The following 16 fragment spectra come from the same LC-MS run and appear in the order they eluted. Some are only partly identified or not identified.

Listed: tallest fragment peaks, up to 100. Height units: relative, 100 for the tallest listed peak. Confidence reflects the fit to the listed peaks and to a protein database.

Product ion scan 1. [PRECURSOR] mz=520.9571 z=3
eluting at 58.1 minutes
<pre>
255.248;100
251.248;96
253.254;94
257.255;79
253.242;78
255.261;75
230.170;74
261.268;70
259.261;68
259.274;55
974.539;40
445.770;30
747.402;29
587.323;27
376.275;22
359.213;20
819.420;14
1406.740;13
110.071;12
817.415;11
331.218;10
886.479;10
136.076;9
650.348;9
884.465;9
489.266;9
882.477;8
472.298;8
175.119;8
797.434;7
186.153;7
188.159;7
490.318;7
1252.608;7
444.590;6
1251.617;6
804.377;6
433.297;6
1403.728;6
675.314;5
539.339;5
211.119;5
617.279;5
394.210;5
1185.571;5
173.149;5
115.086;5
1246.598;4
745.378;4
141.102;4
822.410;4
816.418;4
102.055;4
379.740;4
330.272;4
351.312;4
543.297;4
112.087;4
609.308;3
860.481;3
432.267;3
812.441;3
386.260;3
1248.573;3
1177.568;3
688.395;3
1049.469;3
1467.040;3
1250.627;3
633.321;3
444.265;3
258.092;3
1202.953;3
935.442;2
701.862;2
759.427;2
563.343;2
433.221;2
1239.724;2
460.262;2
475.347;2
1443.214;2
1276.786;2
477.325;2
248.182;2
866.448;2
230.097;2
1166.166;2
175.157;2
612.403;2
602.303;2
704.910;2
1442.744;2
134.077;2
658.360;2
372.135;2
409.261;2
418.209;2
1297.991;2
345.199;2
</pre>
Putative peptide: [+229.1629]-EIN[+0.9840]ARPC[+57.0215]NK[+229.1629] (strong, 90%)
Peak assignments: 230.17 -> cleaved tag, 974.54 -> y6, 747.40 -> y4, 587.32 -> b3, 376.28 -> y1, 359.21 -> b1, 331.22 -> a1, 886.48 -> y5-NH3, 650.35 -> y3, 472.30 -> b2, 797.43 -> b5-NH3, 490.32 -> y2, 102.06 -> immonium E, 112.09 -> immonium R-NH3, 633.32 -> y3-NH3, 658.36 -> b4

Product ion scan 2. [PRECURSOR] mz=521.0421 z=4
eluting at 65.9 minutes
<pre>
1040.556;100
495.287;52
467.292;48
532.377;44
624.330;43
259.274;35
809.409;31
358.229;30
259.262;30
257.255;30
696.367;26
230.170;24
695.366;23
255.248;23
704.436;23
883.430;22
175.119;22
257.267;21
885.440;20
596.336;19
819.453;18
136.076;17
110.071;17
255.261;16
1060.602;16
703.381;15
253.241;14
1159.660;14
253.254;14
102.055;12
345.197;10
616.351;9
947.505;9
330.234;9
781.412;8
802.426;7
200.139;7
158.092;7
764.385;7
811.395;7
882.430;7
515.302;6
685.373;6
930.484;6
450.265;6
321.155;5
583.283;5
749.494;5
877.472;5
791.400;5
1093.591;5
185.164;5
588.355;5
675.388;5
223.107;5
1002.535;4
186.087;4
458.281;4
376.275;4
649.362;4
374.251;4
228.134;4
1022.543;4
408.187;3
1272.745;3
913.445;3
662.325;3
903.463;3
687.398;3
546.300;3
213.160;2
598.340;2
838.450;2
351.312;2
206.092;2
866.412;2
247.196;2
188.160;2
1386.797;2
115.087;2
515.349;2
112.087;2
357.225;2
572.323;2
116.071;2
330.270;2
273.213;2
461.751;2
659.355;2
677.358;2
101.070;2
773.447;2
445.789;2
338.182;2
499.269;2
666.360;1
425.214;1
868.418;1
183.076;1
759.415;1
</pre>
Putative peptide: [+229.1629]-QHEANIVLQN[+0.9840]GDK[+229.1629]R (very strong, 99%)
Peak assignments: 495.29 -> b2, 467.29 -> a2, 532.38 -> y2, 624.33 -> b3, 809.41 -> b5, 358.23 -> b1, 230.17 -> cleaved tag, 695.37 -> b4, 175.12 -> y1, 596.34 -> a3, 819.45 -> y5, 110.07 -> immonium H, 1060.60 -> y7, 1159.66 -> y8, 102.06 -> immonium E, 947.51 -> y6, 330.23 -> a1, 781.41 -> a5, 802.43 -> y5-NH3, 200.14 -> int NI-CO, 158.09 -> y1-NH3, 930.48 -> y6-NH3, 791.40 -> b5-H2O, 185.16 -> int IV-CO, 186.09 -> int AN, 228.13 -> int NI, 1272.75 -> y9, 687.40 -> y4-NH3, 213.16 -> int IV, 1386.80 -> y10, 515.35 -> y2-NH3, 112.09 -> immonium R-NH3, 461.75 -> b6++, 677.36 -> b4-H2O, 101.07 -> immonium Q

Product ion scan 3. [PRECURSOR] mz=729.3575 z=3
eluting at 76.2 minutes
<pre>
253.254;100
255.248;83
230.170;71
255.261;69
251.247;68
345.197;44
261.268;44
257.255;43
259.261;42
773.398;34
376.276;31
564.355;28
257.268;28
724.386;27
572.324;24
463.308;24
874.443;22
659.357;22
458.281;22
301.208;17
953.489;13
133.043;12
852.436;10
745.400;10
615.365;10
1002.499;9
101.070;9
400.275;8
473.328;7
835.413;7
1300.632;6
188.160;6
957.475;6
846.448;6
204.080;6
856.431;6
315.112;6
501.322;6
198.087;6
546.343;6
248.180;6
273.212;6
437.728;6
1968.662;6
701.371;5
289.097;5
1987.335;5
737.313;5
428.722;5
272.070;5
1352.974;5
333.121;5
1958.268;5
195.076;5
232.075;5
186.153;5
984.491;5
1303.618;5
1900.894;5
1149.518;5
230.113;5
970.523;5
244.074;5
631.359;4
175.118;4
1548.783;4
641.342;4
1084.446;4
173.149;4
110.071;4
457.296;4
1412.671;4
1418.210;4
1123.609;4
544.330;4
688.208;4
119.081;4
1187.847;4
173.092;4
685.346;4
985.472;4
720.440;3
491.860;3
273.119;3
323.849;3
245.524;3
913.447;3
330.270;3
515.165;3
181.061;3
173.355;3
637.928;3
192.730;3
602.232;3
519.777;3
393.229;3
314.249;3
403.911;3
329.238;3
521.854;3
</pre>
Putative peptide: [+229.1629]-N[+0.9840]LNSNTQC[+57.0215]ATQC[+57.0215]TSK[+229.1629] (very strong, 99%)
Peak assignments: 230.17 -> cleaved tag, 345.20 -> b1, 773.40 -> b5, 376.28 -> y1, 564.36 -> y3, 724.39 -> y4, 572.32 -> b3, 463.31 -> y2, 874.44 -> b6, 659.36 -> b4, 458.28 -> b2, 953.49 -> y6, 133.04 -> immonium C(cam), 852.44 -> y5, 745.40 -> a5, 1002.50 -> b7, 101.07 -> immonium Q, 835.41 -> y5-NH3, 846.45 -> a6, 856.43 -> b6-H2O, 315.11 -> int C[+57.0215]AT-H2O, 546.34 -> y3-H2O, 333.12 -> int C[+57.0215]AT, 984.49 -> b7-H2O, 631.36 -> a4, 641.34 -> b4-H2O, 544.33 -> a3, 985.47 -> b7-NH3

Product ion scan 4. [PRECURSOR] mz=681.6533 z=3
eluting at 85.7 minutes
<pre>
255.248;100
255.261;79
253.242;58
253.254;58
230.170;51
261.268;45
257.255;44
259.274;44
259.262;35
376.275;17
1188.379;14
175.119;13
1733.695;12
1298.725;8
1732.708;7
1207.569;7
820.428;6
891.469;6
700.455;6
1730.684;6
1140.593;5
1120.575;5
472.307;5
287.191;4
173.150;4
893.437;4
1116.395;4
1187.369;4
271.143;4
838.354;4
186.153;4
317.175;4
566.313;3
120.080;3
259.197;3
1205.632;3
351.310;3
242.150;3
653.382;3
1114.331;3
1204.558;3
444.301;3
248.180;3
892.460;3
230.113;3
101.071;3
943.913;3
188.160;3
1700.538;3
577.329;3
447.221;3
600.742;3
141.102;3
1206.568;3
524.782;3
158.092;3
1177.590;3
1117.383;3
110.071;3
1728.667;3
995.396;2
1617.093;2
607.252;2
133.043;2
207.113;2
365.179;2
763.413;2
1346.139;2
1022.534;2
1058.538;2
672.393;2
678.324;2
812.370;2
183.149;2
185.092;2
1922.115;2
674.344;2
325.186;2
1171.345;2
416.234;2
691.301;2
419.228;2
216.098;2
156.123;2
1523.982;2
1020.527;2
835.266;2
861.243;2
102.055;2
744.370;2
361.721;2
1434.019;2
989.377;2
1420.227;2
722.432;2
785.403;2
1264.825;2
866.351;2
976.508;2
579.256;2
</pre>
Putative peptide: [+229.1629]-GC[+57.0215]C[+57.0215]VC[+57.0215]EPNDGPGIK[+229.1629] and a sodium ion in place of a proton (+21.982 Da), position not fixed by the fragments (weak, 40%); alternatively another sequence or form (weak, 60%)
Peak assignments: 230.17 -> cleaved tag, 376.28 -> y1, 700.46 -> y5, 287.19 -> b1, 838.35 -> a5, 259.20 -> a1, 447.22 -> b2, 524.78 -> y8++, 995.40 -> b6, 607.25 -> b3, 133.04 -> immonium C(cam), 102.06 -> immonium E, 866.35 -> b5, 579.26 -> a3

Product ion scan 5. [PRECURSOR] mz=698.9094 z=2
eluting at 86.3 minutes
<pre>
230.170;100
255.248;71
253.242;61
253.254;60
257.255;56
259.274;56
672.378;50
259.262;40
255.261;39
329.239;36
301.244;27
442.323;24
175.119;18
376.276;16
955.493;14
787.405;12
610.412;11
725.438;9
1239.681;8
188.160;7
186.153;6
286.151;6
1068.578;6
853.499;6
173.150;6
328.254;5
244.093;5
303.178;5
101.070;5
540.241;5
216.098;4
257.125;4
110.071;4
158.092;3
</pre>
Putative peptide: [+229.1629]-VLPAN[+0.9840]QQIQR (very strong, 99%)
Peak assignments: 230.17 -> cleaved tag, 672.38 -> y5, 329.24 -> b1, 301.24 -> a1, 442.32 -> b2, 175.12 -> y1, 955.49 -> y8, 787.41 -> y6, 610.41 -> b4, 725.44 -> b5, 286.15 -> y2-NH3, 1068.58 -> y9, 853.50 -> b6, 303.18 -> y2, 101.07 -> immonium Q, 540.24 -> int PAN[+0.9840]QQ, 158.09 -> y1-NH3

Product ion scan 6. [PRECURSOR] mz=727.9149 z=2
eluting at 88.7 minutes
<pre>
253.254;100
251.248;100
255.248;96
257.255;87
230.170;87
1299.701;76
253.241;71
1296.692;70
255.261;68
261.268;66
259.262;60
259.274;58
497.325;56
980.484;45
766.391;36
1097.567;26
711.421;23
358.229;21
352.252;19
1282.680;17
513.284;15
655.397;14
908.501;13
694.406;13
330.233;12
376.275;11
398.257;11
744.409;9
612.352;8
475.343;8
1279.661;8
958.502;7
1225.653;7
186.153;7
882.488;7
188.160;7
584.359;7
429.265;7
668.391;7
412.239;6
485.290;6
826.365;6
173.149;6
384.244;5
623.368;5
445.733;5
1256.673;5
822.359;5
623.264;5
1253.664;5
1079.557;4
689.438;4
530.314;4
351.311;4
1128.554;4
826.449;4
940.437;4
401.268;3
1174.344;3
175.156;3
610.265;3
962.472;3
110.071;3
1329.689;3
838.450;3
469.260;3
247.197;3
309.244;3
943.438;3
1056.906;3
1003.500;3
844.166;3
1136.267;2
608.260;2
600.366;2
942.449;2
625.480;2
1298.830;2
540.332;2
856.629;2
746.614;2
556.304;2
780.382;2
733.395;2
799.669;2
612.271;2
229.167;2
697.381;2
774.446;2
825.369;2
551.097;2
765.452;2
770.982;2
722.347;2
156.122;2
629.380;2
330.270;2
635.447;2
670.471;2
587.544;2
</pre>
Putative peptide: [+229.1629]-QATVDVDVK[+229.1629] with a sodium ion in place of a proton (+21.982 Da) (unlocalised) (weak, 40%); alternatively another sequence or form (weak, 60%)
Peak assignments: 230.17 -> cleaved tag, 980.48 -> b7, 711.42 -> y4, 358.23 -> b1, 513.28 -> b3-NH3, 330.23 -> a1, 376.28 -> y1, 744.41 -> b5, 612.35 -> y3, 475.34 -> y2, 429.27 -> b2, 412.24 -> b2-NH3, 1079.56 -> b8, 530.31 -> b3, 826.45 -> y5, 401.27 -> a2, 962.47 -> b7-H2O, 629.38 -> b4

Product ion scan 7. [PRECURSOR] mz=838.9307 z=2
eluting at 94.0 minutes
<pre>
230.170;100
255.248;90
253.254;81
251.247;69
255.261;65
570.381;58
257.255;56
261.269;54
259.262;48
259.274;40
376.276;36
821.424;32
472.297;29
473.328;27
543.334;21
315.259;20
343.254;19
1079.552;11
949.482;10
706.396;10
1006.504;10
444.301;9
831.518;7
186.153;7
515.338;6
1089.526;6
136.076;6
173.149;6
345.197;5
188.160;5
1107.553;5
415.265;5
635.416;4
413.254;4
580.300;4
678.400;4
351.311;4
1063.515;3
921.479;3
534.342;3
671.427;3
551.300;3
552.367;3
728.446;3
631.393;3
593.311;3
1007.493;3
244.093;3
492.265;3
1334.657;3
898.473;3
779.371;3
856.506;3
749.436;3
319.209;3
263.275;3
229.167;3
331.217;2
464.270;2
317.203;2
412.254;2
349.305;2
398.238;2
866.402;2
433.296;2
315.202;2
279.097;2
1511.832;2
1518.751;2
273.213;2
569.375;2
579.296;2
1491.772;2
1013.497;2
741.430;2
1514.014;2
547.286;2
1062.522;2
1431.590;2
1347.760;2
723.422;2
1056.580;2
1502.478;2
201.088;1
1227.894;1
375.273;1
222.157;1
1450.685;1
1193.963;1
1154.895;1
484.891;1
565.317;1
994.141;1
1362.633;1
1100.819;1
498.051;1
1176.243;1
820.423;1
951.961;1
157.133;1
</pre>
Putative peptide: [+229.1629]-DFTAN[+0.9840]SYNTGK[+229.1629] (moderate, 65%); alternatively another sequence or form (very weak, 35%)
Peak assignments: 230.17 -> cleaved tag, 376.28 -> y1, 136.08 -> immonium Y, 345.20 -> b1, 534.34 -> y3, 593.31 -> b3, 492.27 -> b2, 898.47 -> y6, 779.37 -> b5, 464.27 -> a2, 317.20 -> a1, 866.40 -> b6, 433.30 -> y2, 1013.50 -> y7, 565.32 -> a3

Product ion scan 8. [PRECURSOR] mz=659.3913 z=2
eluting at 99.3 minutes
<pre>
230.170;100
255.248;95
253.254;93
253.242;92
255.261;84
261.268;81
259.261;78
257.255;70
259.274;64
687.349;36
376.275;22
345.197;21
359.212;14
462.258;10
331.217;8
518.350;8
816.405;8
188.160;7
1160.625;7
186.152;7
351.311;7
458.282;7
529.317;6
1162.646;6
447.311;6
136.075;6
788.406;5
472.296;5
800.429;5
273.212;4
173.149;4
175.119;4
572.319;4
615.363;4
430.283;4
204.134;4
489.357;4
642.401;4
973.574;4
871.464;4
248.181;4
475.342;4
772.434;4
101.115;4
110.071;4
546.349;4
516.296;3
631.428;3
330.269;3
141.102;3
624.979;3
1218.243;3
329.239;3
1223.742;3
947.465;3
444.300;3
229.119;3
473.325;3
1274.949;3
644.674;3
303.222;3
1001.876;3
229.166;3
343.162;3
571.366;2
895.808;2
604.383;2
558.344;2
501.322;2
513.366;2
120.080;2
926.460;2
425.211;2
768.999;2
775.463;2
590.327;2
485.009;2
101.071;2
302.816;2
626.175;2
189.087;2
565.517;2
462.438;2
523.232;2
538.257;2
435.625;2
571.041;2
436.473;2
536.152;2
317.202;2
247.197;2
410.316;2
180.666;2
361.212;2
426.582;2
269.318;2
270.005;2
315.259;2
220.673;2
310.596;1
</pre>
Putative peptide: [+229.1629]-DLNDIAAK[+229.1629] (strong, 90%)
Peak assignments: 230.17 -> cleaved tag, 687.35 -> b4, 376.28 -> y1, 345.20 -> b1, 518.35 -> y3, 458.28 -> b2, 447.31 -> y2, 800.43 -> b5, 572.32 -> b3, 430.28 -> a2, 973.57 -> y7, 871.46 -> b6, 772.43 -> a5, 631.43 -> y4, 501.32 -> y3-NH3, 317.20 -> a1

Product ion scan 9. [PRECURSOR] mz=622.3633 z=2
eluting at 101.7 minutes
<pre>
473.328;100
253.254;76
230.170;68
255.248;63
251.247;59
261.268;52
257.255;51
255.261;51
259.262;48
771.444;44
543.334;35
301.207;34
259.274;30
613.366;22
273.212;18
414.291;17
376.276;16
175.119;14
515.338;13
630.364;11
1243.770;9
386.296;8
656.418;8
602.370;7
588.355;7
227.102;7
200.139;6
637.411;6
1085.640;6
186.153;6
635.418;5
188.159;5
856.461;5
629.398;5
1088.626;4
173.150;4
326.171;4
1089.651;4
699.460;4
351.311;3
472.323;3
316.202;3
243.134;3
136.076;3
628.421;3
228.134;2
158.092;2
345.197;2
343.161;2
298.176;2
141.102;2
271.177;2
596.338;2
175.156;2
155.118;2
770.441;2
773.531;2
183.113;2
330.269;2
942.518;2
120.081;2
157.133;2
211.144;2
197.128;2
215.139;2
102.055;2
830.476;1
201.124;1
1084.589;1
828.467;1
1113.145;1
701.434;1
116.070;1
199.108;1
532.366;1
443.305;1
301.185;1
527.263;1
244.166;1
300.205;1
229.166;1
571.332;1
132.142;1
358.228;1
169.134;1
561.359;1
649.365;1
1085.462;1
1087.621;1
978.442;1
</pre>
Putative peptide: [+229.1629]-ALTDPEVLR picked at isotope +1 (weak, 50%); alternatively another sequence or form (weak, 50%)
Peak assignments: 230.17 -> cleaved tag, 301.21 -> b1, 613.37 -> y5, 273.21 -> a1, 414.29 -> b2, 175.12 -> y1, 515.34 -> b3, 630.36 -> b4, 386.30 -> a2, 602.37 -> a4, 856.46 -> b6, 158.09 -> y1-NH3, 271.18 -> y2-NH3, 596.34 -> y5-NH3, 942.52 -> y8, 102.06 -> immonium E, 828.47 -> a6

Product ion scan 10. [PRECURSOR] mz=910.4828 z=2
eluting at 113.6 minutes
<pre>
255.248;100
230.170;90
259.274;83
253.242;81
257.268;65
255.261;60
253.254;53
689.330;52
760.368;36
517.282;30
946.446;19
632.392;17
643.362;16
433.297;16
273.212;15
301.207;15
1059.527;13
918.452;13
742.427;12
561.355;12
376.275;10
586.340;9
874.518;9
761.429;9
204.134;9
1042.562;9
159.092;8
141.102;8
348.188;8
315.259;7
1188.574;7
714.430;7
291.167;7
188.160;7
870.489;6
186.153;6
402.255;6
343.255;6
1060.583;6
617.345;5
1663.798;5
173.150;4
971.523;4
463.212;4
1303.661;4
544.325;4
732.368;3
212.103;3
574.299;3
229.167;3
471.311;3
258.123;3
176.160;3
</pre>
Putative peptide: [+229.1629]-ATN[+0.9840]GDAWLEAQGK[+229.1629] (very strong, 99%)
Peak assignments: 230.17 -> cleaved tag, 689.33 -> b5, 760.37 -> b6, 517.28 -> b3, 946.45 -> b7, 632.39 -> y4, 433.30 -> y2, 273.21 -> a1, 301.21 -> b1, 1059.53 -> b8, 918.45 -> a7, 561.36 -> y3, 376.28 -> y1, 874.52 -> y6, 761.43 -> y5, 159.09 -> immonium W, 1188.57 -> b9, 402.26 -> b2, 544.33 -> y3-NH3, 732.37 -> a6, 574.30 -> b4

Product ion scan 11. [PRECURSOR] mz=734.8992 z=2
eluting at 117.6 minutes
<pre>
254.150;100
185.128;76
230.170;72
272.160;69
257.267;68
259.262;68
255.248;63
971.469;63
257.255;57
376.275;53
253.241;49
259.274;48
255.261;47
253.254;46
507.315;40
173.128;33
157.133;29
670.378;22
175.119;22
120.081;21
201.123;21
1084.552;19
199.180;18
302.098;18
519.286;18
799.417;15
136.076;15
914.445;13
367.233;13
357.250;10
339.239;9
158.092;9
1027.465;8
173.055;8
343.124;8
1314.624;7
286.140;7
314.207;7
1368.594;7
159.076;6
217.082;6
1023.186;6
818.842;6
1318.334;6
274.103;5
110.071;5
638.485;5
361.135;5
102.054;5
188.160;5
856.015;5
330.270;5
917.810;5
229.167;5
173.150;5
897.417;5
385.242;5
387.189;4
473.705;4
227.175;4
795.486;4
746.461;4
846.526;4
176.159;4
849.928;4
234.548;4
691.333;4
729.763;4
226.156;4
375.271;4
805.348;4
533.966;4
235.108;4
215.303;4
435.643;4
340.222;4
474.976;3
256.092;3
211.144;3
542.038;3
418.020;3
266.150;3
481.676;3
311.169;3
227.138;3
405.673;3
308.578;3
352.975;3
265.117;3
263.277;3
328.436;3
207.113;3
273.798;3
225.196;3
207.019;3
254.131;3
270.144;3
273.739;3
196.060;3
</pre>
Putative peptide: IASLIGDEYMK[+229.1629] (very strong, 99%)
Peak assignments: 254.15 -> b3-H2O, 185.13 -> b2, 230.17 -> cleaved tag, 272.16 -> b3, 971.47 -> y6, 376.28 -> y1, 507.32 -> y2, 157.13 -> a2, 670.38 -> b7, 1084.55 -> y7, 302.10 -> int GDE, 799.42 -> b8, 136.08 -> immonium Y, 914.45 -> y5, 367.23 -> b4-H2O, 357.25 -> a4, 286.14 -> int IGD, 314.21 -> int SLI, 102.05 -> immonium E, 897.42 -> y5-NH3, 385.24 -> b4

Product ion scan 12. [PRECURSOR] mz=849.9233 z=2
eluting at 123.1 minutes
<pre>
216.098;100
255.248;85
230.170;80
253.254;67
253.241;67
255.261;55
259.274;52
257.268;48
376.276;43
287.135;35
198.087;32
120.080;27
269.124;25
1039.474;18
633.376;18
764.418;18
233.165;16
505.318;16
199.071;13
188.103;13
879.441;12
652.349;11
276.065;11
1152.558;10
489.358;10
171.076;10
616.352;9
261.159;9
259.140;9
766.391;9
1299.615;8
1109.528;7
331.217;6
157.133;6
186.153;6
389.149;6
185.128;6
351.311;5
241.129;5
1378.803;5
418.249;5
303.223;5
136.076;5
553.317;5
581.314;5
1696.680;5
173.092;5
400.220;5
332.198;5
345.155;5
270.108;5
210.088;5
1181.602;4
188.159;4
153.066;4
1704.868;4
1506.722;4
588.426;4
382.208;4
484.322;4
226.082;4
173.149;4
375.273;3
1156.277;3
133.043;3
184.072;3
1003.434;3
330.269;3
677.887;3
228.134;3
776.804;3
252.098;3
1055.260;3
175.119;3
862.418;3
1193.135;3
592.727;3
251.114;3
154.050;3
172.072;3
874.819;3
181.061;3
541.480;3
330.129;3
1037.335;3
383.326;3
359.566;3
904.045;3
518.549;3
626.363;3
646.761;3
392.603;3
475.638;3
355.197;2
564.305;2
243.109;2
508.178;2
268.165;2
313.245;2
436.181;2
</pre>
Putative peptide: NTALFLC[+57.0215]DMQEK[+229.1629] (very strong, 99%)
Peak assignments: 216.10 -> b2, 230.17 -> cleaved tag, 376.28 -> y1, 287.14 -> b3, 198.09 -> b2-H2O, 120.08 -> immonium F, 269.12 -> b3-H2O, 1039.47 -> y6, 633.38 -> y3, 764.42 -> y4, 505.32 -> y2, 199.07 -> b2-NH3, 188.10 -> a2, 879.44 -> y5, 1152.56 -> y7, 616.35 -> y3-NH3, 259.14 -> a3, 1299.62 -> y8, 389.15 -> int LC[+57.0215]D, 400.22 -> b4, 332.20 -> int ALF, 270.11 -> b3-NH3, 382.21 -> b4-H2O, 133.04 -> immonium C(cam), 862.42 -> y5-NH3

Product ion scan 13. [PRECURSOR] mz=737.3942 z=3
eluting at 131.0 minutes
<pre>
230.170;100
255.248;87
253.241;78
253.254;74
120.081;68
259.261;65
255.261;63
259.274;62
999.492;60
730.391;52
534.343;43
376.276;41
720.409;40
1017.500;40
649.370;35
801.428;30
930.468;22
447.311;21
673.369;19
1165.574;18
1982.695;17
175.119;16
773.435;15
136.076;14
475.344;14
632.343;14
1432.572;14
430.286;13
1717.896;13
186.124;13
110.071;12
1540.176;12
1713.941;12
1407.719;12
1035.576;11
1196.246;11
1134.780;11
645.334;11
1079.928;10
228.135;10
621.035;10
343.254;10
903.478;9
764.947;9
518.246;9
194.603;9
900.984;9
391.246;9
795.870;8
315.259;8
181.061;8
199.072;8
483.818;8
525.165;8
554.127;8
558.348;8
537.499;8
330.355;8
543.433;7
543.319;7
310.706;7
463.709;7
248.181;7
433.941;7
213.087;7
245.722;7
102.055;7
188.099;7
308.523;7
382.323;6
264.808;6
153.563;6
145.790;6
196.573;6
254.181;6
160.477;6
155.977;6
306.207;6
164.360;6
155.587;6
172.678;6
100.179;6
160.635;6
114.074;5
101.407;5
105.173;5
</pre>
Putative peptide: [+229.1629]-ISQN[+0.9840]GAESFINVAN[+0.9840]SAK[+229.1629] (very strong, 99%)
Peak assignments: 230.17 -> cleaved tag, 120.08 -> immonium F, 999.49 -> b8-H2O, 730.39 -> b5, 534.34 -> y3, 376.28 -> y1, 720.41 -> y5, 1017.50 -> b8, 649.37 -> y4, 801.43 -> b6, 930.47 -> b7, 447.31 -> y2, 673.37 -> b4, 773.44 -> a6, 632.34 -> y4-NH3, 430.29 -> b2, 343.25 -> b1, 315.26 -> a1, 558.35 -> b3, 102.06 -> immonium E

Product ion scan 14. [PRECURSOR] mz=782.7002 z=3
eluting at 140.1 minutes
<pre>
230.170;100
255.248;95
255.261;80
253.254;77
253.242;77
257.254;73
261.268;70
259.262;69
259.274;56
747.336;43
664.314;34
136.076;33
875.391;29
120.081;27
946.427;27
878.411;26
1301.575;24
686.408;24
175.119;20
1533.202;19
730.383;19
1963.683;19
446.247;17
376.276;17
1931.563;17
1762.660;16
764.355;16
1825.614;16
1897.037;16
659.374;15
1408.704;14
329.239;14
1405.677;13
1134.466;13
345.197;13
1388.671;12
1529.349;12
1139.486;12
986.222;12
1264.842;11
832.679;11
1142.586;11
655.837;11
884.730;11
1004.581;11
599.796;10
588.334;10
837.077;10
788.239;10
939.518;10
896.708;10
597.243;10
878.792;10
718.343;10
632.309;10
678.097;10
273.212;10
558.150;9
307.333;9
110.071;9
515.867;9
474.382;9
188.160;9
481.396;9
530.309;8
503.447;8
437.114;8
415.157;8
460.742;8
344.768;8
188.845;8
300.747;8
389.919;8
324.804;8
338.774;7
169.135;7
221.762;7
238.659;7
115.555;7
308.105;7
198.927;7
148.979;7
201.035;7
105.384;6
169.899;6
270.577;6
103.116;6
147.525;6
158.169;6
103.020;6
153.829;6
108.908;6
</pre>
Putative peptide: [+229.1629]-TDADDQAVYTC[+57.0215]FAENAIGR (strong, 90%)
Peak assignments: 230.17 -> cleaved tag, 747.34 -> b5, 136.08 -> immonium Y, 875.39 -> b6, 120.08 -> immonium F, 946.43 -> b7, 1301.58 -> y11, 175.12 -> y1, 730.38 -> y7, 446.25 -> b2, 632.31 -> b4, 530.31 -> y5

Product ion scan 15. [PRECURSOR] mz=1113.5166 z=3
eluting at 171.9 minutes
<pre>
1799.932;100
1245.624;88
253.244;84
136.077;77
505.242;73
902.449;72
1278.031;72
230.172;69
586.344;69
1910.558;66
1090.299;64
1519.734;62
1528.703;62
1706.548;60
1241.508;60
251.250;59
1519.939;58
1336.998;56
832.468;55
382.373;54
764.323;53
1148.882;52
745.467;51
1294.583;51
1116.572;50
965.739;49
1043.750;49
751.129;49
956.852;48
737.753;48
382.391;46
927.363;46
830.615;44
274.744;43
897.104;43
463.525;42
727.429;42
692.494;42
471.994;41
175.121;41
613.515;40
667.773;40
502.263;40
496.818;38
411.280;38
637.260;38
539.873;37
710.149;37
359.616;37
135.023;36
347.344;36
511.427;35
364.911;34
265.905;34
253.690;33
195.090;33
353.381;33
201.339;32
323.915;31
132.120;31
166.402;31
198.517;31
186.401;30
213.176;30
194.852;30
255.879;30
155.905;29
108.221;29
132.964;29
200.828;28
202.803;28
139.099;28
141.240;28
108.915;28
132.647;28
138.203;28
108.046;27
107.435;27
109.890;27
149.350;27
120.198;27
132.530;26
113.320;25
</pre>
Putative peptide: [+229.1629]-ELNSNDLTEVYEQSQM[+15.9949]VSFC[+57.0215]VDNSER (weak, 60%); alternatively another sequence or form (weak, 40%)
Peak assignments: 1245.62 -> b9, 136.08 -> immonium Y, 505.24 -> y4, 902.45 -> b6, 230.17 -> cleaved tag, 586.34 -> b3, 1116.57 -> b8, 175.12 -> y1

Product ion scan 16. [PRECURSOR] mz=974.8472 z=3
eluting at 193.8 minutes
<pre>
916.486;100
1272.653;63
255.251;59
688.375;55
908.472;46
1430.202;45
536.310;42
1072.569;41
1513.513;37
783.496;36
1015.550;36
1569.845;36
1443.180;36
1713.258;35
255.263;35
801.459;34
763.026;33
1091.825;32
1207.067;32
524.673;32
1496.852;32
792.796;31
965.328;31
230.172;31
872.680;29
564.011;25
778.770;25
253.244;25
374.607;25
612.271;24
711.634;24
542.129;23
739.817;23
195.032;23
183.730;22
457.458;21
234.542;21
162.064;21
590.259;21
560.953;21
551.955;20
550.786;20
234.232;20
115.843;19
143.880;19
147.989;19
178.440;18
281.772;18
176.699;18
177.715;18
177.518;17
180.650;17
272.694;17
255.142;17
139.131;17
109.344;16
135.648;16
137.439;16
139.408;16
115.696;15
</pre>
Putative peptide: [+229.1629]-VTEELDVGAEIETSLAQGESVC[+57.0215]K[+229.1629] (strong, 85%); alternatively another sequence or form (very weak, 15%)
Peak assignments: 916.49 -> b6, 1272.65 -> b10, 688.38 -> b4, 908.47 -> y6, 536.31 -> y2, 1072.57 -> b8, 1015.55 -> b7, 801.46 -> b5, 230.17 -> cleaved tag

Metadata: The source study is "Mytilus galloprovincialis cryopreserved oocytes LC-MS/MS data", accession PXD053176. organism=Mytilus galloprovincialis. Experimental condition: material: oocytes; multiplexed conditions: seawater control, DMSO 1.5 M, ethylene glycol 1.5 M, each cryoprotectant with flash freezing or monitored slow freezing; fraction: 3. The peptides result from digestion with trypsin. Data were collected on LTQ Orbitrap Elite.